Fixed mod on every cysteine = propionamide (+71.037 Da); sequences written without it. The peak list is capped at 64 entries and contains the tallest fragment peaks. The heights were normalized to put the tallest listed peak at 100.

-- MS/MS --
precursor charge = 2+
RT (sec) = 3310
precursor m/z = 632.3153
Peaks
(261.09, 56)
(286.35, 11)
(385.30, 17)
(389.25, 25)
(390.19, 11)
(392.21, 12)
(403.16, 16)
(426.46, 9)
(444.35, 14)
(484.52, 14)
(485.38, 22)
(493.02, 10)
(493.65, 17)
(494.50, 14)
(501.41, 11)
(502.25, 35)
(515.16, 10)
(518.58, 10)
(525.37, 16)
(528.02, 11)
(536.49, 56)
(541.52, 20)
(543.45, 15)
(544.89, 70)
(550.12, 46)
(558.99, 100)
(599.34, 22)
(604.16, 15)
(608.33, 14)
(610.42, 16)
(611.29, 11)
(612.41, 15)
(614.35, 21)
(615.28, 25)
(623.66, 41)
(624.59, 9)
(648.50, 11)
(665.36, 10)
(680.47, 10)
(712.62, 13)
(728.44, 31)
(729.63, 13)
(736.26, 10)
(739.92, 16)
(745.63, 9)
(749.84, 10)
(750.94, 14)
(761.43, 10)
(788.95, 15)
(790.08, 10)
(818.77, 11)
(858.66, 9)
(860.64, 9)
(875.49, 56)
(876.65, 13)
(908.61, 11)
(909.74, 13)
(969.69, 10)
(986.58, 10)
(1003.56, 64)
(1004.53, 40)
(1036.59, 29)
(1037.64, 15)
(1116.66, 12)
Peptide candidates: {"LNKQDEFGALE": 0.99}
Mods: none
Mass error: +1.4 ppm
Matched intensity: 48%
Organism: Homo sapiens
Residues the ladder does not order: L1-N2, Q4-D5, G8-A9
Marked peaks:
* 261.09 = y2+
* 389.25 = y4+
* 502.25 = b9++
* 536.49 = y5+
* 558.99 = b10++
* 599.34 = b5+
* 623.66 = precursor-H2O++
* 665.36 = y6+
* 728.44 = b6+
* 729.63 = b6+ isotope
* 875.49 = b7+
* 876.65 = b7+ isotope
* 908.61 = y8+
* 986.58 = b9-NH3+
* 1003.56 = b9+
* 1004.53 = b9+ isotope
* 1036.59 = y9+
* 1037.64 = y9+ isotope
* 1116.66 = b10+

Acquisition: organism=Homo sapiens. The sample: material: neurons. Enzymatic digestion was performed using trypsin. Data were collected with CID fragmentation on LTQ Orbitrap Velos. Expect fragment mass errors of up to 0.5 m/z.